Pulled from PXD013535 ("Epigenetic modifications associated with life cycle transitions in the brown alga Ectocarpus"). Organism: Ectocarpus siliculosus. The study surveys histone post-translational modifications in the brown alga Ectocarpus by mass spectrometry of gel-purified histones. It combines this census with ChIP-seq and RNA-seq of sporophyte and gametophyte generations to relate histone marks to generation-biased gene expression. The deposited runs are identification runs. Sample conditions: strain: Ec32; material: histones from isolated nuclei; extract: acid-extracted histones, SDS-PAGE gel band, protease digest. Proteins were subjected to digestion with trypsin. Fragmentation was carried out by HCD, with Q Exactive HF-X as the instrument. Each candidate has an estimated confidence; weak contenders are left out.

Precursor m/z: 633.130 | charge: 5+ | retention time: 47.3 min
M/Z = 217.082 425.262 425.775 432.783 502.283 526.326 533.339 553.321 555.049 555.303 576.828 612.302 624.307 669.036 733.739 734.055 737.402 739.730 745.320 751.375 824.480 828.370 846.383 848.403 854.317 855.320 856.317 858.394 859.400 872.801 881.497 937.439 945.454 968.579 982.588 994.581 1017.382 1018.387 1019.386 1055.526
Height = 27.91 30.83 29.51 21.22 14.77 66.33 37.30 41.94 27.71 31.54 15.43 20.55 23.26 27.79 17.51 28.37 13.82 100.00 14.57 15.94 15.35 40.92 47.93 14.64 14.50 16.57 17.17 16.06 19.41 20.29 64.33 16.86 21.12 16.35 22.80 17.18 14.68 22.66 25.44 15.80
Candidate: TDSDKPTTVPDGRLPDADKGTIGGTIQHIR (confidence 90%)
Modifications: none; Chemical formula: C133H221N41O48; Monoisotopic mass: 3160.6113 Da; Intensity explained: 42%; Species: Ectocarpus siliculosus; Order not shown by the fragments: T1-D2, S3-T8, P10-D11, G12-K19, G20-T21, G24-I26, H28-R30
Fragment assignments: y21+++ = 739.730, y8+ = 881.497, b8+ = 846.383, y4+ = 553.321, b8-H2O+ = 828.370, y3+ = 425.262, b2+ = 217.082, y19+++ = 669.036, b9+ = 945.454, y9+ = 994.581, y11++ = 576.828, y7+ = 824.480